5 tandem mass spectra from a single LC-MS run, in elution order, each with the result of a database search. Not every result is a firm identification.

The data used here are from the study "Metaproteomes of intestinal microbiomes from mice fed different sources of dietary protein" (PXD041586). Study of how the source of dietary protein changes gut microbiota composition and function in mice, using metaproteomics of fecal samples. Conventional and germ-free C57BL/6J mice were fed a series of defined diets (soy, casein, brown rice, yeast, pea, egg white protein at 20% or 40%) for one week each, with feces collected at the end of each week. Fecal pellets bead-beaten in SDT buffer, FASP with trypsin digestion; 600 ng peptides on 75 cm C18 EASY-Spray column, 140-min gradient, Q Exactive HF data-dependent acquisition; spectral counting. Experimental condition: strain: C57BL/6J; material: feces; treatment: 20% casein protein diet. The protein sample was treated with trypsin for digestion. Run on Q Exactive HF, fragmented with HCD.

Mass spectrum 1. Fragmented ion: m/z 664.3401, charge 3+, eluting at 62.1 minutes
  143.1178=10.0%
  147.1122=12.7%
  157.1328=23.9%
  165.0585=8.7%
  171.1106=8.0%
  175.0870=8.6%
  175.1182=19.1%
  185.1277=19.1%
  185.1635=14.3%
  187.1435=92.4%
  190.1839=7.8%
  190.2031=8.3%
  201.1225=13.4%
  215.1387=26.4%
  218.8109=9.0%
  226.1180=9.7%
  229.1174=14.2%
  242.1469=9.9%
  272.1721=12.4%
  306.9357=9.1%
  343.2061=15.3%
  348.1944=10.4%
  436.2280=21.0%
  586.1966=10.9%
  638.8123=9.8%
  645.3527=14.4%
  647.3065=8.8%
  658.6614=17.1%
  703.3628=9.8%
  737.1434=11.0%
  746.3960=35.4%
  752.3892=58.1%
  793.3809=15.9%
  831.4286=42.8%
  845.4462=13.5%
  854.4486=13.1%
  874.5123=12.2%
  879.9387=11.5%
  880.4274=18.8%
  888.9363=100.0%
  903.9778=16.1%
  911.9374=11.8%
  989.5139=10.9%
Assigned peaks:
175.1182,y1
187.1435,a2
201.1225,internal LD-CO
215.1387,b2
229.1174,internal LD
645.3527,y5
658.6614,p-NH3+++
746.3960,y6
752.3892,y13++
831.4286,y15++
879.9387,y16-H2O++
880.4274,y16-NH3++
888.9363,y16++
Proposed peptide: TLDGTPAPNIDKTELVER with a sodium ion in place of a proton (+21.982 Da); the site is not settled (tentative)
Measured neutral mass: 1989.998 Da

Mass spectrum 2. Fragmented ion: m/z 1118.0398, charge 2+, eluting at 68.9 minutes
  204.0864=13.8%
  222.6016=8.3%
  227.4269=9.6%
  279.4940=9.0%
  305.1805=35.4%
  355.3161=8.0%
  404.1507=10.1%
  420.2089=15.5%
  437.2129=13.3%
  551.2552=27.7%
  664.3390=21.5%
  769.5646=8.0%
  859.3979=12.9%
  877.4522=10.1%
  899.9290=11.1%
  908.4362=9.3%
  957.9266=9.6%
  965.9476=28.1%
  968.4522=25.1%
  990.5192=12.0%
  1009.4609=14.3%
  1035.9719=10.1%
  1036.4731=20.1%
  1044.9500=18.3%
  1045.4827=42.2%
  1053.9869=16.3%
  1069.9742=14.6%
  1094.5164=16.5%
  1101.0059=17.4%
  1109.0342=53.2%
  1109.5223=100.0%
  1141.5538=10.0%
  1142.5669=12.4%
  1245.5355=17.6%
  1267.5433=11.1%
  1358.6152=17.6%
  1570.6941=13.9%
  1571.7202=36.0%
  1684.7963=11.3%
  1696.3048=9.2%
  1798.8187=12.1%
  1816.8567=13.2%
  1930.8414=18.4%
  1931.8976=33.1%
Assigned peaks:
305.1805,y3
420.2089,y4
437.2129,b4
551.2552,b5
664.3390,b6
877.4522,b8
899.9290,y16++
908.4362,b16++
965.9476,b17++
968.4522,y17++
990.5192,b9
1009.4609,b18++
1035.9719,b19-H2O++
1036.4731,b19-NH3++
1094.5164,y10
1109.0342,p-H2O++
1109.5223,p-NH3++
1141.5538,b10
1142.5669,b10 13C
1245.5355,y11
1358.6152,y12
1571.7202,y14
1684.7963,y15
1798.8187,b16-NH3
Proposed peptide: LGEHNINVLEGNEQFVDSAK with a sodium ion in place of a proton (+21.982 Da) (unlocalised) (good)
Measured neutral mass: 2234.065 Da

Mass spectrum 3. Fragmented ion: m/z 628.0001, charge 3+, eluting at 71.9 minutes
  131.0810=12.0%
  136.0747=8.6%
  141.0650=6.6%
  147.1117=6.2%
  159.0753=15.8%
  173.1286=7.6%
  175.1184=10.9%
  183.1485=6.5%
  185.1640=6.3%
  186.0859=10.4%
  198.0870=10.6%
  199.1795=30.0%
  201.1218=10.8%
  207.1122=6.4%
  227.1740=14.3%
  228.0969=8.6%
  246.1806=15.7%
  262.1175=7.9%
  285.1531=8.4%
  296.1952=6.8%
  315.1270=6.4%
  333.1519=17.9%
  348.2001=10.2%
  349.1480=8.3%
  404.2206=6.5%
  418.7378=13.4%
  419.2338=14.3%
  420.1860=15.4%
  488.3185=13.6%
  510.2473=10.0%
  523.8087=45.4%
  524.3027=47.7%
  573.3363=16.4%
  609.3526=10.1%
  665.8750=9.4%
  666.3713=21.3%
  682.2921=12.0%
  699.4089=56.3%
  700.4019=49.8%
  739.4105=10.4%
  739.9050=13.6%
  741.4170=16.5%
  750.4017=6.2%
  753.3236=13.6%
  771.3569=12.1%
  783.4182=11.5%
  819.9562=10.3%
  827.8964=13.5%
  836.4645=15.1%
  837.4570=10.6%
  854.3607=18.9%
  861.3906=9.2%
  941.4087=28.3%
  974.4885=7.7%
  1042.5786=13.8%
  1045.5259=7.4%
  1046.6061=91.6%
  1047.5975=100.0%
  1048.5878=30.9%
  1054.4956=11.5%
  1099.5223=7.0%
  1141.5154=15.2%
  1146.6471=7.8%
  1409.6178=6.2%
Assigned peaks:
131.0810,a2
141.0650,b2-H2O
159.0753,b2
175.1184,y1
198.0870,b3-H2O
285.1531,internal NAV
333.1519,internal FNA
348.2001,internal PLH
349.1480,internal SFN
419.2338,y7++
420.1860,internal SFNA
488.3185,y4
524.3027,y9++
609.3526,y11++
666.3713,y12++
700.4019,y6
739.9050,y13++
783.4182,y14++
837.4570,y7
1045.5259,b11
1047.5975,y9
1146.6471,y10
Proposed peptide: ASGTSFNAVPLHPN[+0.9840]TVLR (fair); alternatively ASGTSFN[+0.9840]AVPLHPNTVLR (speculative)
Measured neutral mass: 1880.978 Da

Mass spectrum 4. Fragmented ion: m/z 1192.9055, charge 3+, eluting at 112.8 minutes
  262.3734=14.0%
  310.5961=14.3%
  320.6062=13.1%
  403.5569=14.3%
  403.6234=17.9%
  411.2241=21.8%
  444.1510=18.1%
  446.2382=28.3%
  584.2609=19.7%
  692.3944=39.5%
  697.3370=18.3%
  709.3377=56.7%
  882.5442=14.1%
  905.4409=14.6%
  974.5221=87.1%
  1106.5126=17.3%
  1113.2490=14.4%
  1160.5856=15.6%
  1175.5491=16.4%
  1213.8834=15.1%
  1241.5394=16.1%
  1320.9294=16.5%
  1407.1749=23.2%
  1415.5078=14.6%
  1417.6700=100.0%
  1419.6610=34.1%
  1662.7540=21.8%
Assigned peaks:
411.2241,y3
444.1510,internal PC[+57.0215]GE
584.2609,b7
692.3944,y6
697.3370,b8
709.3377,y13++
974.5221,y9
1160.5856,y11
1417.6700,y13
1662.7540,y16
Proposed peptide: GDSGGPLIC[+57.0215]DGVLQGITSWGSTPC[+57.0215]GEPNAPAIYTK selected as M+1 (tentative)
Measured neutral mass: 3575.695 Da (M+1 peak)

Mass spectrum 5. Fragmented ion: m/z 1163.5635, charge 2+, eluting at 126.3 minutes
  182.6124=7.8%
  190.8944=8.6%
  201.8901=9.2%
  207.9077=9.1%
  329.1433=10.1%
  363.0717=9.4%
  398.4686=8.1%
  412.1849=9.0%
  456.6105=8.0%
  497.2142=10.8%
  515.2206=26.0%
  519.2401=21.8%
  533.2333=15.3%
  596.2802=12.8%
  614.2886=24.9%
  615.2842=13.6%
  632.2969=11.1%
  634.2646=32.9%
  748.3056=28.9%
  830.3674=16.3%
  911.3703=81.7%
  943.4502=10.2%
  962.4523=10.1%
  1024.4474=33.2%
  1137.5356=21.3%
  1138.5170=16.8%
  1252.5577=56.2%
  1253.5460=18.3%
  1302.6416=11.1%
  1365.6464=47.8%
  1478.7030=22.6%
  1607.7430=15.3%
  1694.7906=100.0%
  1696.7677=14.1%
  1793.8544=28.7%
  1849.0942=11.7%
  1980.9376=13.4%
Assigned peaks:
329.1433,b4-H2O
515.2206,b5-H2O
519.2401,y5
533.2333,b5
614.2886,b6-H2O
632.2969,b6
634.2646,y6
748.3056,y7
830.3674,b8-H2O
911.3703,y8
943.4502,b9-H2O
1024.4474,y9
1137.5356,y10
1252.5577,y11
1302.6416,b12
1365.6464,y12
1478.7030,y13
1607.7430,y14
1694.7906,y15
1793.8544,y16
Proposed peptide: SGTTWVSEILDLIYNN[+0.9840]GDAEK (firm)
Elemental formula: C102H156N24O38
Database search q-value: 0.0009
Measured neutral mass: 2325.112 Da